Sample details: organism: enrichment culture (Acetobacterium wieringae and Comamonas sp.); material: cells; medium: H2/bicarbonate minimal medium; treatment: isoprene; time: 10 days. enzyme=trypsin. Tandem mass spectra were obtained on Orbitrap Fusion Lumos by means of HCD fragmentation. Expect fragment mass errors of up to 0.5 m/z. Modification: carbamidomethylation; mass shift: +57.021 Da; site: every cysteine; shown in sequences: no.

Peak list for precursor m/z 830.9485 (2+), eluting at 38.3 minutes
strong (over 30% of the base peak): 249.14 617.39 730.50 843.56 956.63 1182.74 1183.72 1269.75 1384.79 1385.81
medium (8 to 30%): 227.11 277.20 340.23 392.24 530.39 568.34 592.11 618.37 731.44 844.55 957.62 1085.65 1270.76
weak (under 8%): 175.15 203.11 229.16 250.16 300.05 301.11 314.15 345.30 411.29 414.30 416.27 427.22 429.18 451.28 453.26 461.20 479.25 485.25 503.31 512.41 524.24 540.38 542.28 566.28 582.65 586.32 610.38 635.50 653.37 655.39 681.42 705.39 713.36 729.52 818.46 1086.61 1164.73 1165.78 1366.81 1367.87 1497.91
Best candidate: YIDSPELIISNAGLR (prob. 0.99)
Formula: C74H121N19O24
Monoisotopic mass: 1659.8832 Da
Error: -0.4 ppm
Bond coverage: 13 of 14
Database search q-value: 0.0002
Stretches of unproven order: G13-L14
Peaks accounted for: y1 175.15, y3 345.30, y4 416.27, y5 530.39, y6 617.39, y7 730.50, y8 843.56, y9 956.63, y10 1085.65, y11 1182.74, y11²⁺ 592.11, y12 1269.75, y12²⁺ 635.50, y13 1384.79, y14 1497.91, b2 277.20, b3 392.24, b4 479.25, b6 705.39, b7 818.46, y5-H2O 512.41, y7-NH3 713.36, y11-H2O 1164.73, y13-H2O 1366.81, b4-H2O 461.20, a2 249.14, a4 451.28, y6 13C 618.37, y7 13C 731.44, y8 13C 844.55, y9 13C 957.62, y10 13C 1086.61, y11 13C 1183.72, y12 13C 1270.76, y13-H2O 13C 1367.87, y13 13C 1385.81